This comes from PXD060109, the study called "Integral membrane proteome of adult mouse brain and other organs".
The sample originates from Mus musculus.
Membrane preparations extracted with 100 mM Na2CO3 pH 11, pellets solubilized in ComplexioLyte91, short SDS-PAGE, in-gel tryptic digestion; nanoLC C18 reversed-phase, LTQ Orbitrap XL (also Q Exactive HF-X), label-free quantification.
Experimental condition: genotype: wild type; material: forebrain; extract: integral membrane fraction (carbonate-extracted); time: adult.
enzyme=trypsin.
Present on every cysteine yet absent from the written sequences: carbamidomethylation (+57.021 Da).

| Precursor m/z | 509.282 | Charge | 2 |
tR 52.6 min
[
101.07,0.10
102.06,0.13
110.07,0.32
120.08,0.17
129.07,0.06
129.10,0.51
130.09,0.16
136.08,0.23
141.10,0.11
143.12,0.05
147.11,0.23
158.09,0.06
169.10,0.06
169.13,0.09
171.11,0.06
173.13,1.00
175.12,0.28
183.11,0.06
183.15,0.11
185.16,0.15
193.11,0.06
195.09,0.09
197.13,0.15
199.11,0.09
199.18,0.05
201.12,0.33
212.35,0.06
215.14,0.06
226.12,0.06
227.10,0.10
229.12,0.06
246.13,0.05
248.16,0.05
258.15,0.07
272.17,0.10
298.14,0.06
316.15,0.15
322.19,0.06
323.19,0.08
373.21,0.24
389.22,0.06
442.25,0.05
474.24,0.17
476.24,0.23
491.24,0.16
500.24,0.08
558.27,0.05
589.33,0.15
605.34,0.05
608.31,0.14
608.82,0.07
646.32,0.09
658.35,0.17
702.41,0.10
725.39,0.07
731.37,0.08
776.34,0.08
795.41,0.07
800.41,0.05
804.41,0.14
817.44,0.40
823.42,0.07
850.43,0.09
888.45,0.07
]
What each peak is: 147.11 y1 +K, 389.22 y3 +NQ, 476.24 y4 +S, 589.33 y5 +I, 702.41 y6 +L, 817.44 y7 +D, 201.12 b2 +TV, 316.15 b3 +D, 129.10 y1-H2O, 130.09 y1-NH3, 258.15 y2-NH3, 800.41 y7-NH3, 183.11 b2-H2O, 298.14 b3-H2O, 725.39 b7-H2O, 173.13 a2, 101.07 Imm-Q
Top candidate: TVDLISNQK
Chance of being right: 0.99
Not ruled out: none in contention
Chemical formula: C43H76N12O16; Monoisotopic mass: 1016.5502 Da; Matched intensity: 43%; Organism: Mus musculus; Precursor neutral mass: 1016.549 Da; Order taken from the database: T1-V2, N7-Q8